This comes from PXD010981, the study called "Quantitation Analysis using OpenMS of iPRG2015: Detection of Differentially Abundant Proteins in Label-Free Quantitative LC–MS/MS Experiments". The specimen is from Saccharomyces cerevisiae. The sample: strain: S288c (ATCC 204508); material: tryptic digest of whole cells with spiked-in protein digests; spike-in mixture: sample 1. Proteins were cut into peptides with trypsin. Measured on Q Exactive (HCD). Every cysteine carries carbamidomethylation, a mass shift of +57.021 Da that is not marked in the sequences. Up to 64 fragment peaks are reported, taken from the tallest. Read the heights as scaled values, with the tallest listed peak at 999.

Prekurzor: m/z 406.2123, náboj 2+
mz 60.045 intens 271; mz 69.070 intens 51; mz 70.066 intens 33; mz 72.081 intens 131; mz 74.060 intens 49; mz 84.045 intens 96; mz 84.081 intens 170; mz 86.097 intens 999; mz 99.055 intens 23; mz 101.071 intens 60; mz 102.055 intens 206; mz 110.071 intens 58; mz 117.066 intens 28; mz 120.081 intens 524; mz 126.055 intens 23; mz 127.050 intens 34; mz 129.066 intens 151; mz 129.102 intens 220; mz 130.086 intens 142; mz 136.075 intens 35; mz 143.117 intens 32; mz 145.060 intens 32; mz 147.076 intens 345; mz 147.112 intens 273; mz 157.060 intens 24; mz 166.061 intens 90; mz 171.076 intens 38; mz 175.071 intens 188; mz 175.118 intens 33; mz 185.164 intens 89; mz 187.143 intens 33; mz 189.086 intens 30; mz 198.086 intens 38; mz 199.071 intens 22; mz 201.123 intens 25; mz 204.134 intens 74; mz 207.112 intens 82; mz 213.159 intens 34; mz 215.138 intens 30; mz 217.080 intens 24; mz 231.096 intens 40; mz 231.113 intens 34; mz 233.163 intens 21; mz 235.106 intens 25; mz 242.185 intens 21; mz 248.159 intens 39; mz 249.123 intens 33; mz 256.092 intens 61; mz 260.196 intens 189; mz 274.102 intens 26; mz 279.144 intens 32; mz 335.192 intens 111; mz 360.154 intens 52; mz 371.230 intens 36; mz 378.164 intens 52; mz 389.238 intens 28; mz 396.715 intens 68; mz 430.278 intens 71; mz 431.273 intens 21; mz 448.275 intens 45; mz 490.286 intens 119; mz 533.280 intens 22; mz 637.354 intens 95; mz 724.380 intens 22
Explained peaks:
- y1 +K, 147.11
- y2 +I, 260.20
- y3 +E, 389.24
- y4 +T, 490.29
- y5 +F, 637.35
- y6 +S, 724.38
- b2 +SS, 175.07
- y1-H2O, 129.10
- y1-NH3, 130.09
- y2-H2O, 242.19
- y3-H2O, 371.23
- b2-H2O, 157.06
- a1, 60.05
- a2, 147.08
- int(SF-CO), 207.11
- int(TE), 231.10
- int(FT-H2O), 231.11
- int(SF), 235.11
- int(FT), 249.12
- int(FTE-H2O), 360.15
- int(FTE), 378.16
- immonium T, 74.06
- immonium E-H2O, 84.05
- immonium K-NH3, 84.08
- immonium L/I, 86.10
- immonium E, 102.06
- immonium F, 120.08
Possible peptides: {"SSFTEIK": "very strong"}
Molecular formula: C36H58N8O13 | Monoisotopic mass: 810.4123 Da | Intensity explained: 71% | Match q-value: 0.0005 | Source protein: Hsp90 co-chaperone AHA1 (AHA1, Q12449) | Protein positions: 172-178 | Observed mass: 810.410 Da | Order not fixed by the main ion series: none